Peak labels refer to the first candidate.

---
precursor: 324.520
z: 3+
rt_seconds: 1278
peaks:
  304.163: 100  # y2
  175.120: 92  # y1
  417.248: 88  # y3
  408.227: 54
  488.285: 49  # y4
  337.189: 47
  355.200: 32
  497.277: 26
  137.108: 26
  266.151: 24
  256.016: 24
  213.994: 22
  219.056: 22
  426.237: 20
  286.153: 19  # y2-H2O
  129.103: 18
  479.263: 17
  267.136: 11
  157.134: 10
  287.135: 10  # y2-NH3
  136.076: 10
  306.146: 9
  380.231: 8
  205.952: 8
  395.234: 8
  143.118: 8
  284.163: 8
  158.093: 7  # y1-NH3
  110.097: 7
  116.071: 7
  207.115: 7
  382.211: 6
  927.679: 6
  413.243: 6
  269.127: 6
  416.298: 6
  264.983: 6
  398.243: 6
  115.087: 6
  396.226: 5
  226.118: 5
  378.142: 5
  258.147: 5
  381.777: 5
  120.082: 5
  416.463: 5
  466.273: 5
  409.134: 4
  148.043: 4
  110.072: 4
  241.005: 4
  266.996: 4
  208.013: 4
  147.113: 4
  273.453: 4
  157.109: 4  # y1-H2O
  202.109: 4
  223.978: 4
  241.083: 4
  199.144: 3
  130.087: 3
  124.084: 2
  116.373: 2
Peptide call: (+42.01)-RREALER, probability 95%
Chemical formula: C39H70N16O13 | Share of listed intensity explained: 39% | Observed mass: 970.538 Da | Residues whose order the peaks leave open: R1-E3

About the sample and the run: The biological material was derived from Homo sapiens. For digestion, trypsin was used. Fragmentation: HCD.